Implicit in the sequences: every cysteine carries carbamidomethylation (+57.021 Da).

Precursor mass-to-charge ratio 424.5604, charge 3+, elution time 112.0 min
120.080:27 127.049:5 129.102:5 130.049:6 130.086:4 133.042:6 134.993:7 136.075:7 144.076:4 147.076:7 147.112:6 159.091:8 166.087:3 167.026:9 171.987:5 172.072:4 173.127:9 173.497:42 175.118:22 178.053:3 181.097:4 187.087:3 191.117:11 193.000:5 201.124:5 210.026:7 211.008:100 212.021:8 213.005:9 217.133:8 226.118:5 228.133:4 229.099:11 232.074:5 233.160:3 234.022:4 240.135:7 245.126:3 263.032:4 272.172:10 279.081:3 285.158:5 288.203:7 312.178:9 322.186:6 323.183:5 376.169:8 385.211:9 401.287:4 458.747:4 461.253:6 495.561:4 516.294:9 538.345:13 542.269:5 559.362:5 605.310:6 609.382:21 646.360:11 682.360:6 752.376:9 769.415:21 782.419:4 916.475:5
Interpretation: NGLAFCAILHR, near certain, 99%
Elemental formula: C56H90N18O14S | Protein match: EH domain-binding protein 1-like protein 1 (Ehbp1l1, Q99MS7) | Protein positions: 1242-1252 | Organism: Mus musculus
Assigned peaks:
- 175.118: y1
- 312.178: y2
- 538.345: y4
- 609.382: y5
- 769.415: y6
- 385.211: y6^2+
- 916.475: y7
- 458.747: y7^2+
- 172.072: b2
- 285.158: b3
- 752.376: y6-NH3
- 144.076: a2
- 120.080: immonium F
- 133.042: immonium C(cam)

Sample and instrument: The specimen is from Mus musculus. Protease used: trypsin. How were the spectra acquired? On Orbitrap Fusion Lumos, using HCD.